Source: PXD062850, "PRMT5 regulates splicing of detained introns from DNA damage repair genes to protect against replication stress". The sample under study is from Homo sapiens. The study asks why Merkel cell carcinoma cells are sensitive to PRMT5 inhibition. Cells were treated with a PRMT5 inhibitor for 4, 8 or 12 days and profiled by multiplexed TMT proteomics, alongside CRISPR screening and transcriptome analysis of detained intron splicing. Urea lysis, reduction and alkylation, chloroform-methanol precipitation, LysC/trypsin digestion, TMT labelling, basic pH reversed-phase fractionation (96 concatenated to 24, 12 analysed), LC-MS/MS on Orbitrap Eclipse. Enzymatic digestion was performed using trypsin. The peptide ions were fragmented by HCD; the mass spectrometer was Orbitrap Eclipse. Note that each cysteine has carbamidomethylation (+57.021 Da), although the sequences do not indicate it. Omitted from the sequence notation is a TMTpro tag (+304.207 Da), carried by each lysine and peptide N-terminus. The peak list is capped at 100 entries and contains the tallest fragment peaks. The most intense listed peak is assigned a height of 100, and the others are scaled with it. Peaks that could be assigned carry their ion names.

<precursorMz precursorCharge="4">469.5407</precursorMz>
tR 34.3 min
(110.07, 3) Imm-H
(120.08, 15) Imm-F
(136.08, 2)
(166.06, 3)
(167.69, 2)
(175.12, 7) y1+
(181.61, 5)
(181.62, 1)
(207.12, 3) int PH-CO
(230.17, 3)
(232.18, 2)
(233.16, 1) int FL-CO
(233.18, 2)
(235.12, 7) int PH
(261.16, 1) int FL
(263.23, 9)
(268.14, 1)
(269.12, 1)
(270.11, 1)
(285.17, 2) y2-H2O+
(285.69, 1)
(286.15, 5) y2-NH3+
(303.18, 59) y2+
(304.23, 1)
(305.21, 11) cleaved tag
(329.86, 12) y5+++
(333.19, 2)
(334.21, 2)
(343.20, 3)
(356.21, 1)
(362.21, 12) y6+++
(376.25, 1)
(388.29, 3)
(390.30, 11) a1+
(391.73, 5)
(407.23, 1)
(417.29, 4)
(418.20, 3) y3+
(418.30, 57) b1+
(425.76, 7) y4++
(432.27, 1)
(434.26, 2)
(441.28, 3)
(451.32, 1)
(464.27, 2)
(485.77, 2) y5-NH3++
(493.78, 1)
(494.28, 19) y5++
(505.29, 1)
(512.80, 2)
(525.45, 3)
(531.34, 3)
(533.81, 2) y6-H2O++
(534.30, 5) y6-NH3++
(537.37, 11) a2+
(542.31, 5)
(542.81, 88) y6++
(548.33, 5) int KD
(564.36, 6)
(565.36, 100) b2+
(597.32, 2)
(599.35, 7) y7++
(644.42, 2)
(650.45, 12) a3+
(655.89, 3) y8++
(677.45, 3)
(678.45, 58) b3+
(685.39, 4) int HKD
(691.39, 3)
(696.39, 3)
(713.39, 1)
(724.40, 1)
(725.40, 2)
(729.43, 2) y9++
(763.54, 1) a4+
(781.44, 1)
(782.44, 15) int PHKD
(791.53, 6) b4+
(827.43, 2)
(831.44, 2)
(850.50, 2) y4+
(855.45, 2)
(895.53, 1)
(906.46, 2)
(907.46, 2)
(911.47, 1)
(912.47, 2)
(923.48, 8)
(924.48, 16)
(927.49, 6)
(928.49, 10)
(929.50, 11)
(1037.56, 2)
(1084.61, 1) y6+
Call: LFLLPHKDQR (99%)
Mods: only the fixed ones
Formula: C75[13C]14H145N19[15N]4O20
Theoretical neutral mass: 1874.1387 Da
Share of listed intensity explained: 76%
Cleavages seen: 9 of 9
Protein: FACT complex subunit SSRP1 (SSRP1, Q08945)
Taxon: Homo sapiens